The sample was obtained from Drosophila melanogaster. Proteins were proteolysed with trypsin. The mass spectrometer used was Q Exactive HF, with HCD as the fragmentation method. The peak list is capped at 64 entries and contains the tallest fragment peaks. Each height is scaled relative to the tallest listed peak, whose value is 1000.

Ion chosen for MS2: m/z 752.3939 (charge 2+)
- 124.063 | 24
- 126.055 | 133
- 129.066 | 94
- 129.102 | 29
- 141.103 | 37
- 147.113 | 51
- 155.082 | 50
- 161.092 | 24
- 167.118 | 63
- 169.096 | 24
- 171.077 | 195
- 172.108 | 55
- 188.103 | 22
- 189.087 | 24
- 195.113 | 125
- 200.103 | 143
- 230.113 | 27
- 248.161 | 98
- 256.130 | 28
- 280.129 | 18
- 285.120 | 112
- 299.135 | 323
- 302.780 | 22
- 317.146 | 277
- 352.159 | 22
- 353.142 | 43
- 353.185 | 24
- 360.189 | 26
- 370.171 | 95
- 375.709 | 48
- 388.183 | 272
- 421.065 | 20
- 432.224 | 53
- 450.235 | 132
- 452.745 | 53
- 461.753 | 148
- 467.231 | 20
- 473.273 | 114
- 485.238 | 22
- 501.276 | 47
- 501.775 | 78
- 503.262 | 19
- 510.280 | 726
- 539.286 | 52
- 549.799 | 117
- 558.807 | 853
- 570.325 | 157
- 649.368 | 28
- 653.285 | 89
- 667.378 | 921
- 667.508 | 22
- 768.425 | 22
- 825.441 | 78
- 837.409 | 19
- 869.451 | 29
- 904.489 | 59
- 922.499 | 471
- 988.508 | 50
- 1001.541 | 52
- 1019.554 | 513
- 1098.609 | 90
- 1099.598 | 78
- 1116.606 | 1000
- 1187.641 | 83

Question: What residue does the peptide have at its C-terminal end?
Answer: K (lysine).

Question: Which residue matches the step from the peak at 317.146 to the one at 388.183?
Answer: A residue mass of 71.037, that of alanine (A), matches the observed gap of 71.037.

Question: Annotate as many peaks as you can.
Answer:
147.11 y1
248.16 y2
473.27 y4
570.33 y5
667.38 y6
768.43 y7
825.44 y8
922.50 y9
461.75 y9²⁺
1019.55 y10
510.28 y10²⁺
1116.61 y11
558.81 y11²⁺
1187.64 y12
189.09 b2
317.15 b3
388.18 b4
485.24 b5
837.41 b9
129.10 y1-H2O
649.37 y6-H2O
375.71 y7-H2O²⁺
904.49 y9-H2O
452.75 y9-H2O²⁺
1001.54 y10-H2O
501.28 y10-H2O²⁺
549.80 y11-H2O²⁺
171.08 b2-H2O
299.14 b3-H2O
370.17 b4-H2O
161.09 a2
360.19 a4
141.10 internal AP-CO
155.08 internal PG
167.12 internal PP-CO
169.10 internal AP
172.11 internal QA-CO
195.11 internal PP
200.10 internal QA
230.11 internal TQ
256.13 internal PGT
353.19 internal PPGT
450.24 internal PPPGT

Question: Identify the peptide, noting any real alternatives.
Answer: STQAPPPGTPPPQTK [99%]